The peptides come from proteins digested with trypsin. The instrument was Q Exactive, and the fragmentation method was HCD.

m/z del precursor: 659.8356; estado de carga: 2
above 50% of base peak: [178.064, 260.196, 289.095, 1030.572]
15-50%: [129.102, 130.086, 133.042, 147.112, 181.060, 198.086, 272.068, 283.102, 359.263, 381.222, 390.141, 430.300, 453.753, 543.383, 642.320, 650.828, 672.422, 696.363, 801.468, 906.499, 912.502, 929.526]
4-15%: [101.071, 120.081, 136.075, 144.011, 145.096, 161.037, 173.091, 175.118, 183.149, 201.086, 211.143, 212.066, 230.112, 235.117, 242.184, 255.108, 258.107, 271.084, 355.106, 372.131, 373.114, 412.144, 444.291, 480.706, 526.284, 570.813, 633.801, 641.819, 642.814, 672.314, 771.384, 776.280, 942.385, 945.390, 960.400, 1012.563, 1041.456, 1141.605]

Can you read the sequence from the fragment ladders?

The uncharged mass of the precursor at m/z 659.8356 (2+) is 1317.657 Da.

y series, C-terminal end first, starting from the mass of water plus a proton (19.018):
y1 147.112: +128.094 = K
y2 260.196: +113.084 = L/I
y3 359.263: +99.067 = V
y4 430.300: +71.037 = A
y5 543.383: +113.083 = L/I
y6 672.422: +129.039 = E
y7 801.468: +129.046 = E
y8 929.526: +128.058 = Q
y9 1030.572: +101.046 = T
Mass difference, last y ion to MH+: 288.09 = possibly C(+57.02) + Q (order not shown)

b series | from N-terminus | start H+ (1.007):
b2 289.095: +288.088 = possibly C(+57.02) + Q (order not shown)
b3 390.141: +101.046 = T
b(n) 776.280: +386.139 = a gap, left open
b(n) 960.400: +184.120 = possibly A + L/I (order not shown)
How far from the last b ion to MH+ minus water? 340.25 = a gap, left open

Result: [288.088 Da]TQEELAVLK, incomplete where a mass is shown. I and L are not distinguished.

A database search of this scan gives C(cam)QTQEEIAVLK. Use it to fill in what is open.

C(cam)Q weighs 288.089, for the gap of 288.088.
Calculated mass 1317.660 Da; observed 1317.657 Da.

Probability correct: 0.99
Peak annotations:
  147.112 y1
  260.196 y2
  359.263 y3
  430.300 y4
  543.383 y5
  672.422 y6
  801.468 y7
  929.526 y8
  1030.572 y9
  289.095 b2
  390.141 b3
  776.280 b6
  960.400 b8
  129.102 y1-H2O
  130.086 y1-NH3
  242.184 y2-H2O
  912.502 y8-NH3
  1012.563 y9-H2O
  1141.605 y10-NH3
  570.813 y10-H2O^2
  271.084 b2-H2O
  272.068 b2-NH3
  372.131 b3-H2O
  373.114 b3-NH3
  942.385 b8-H2O
  1041.456 b9-H2O
  133.042 a1
  650.828 prec-H2O^2
  230.112 internal-QT
  258.107 internal-QE
  101.071 imm. Q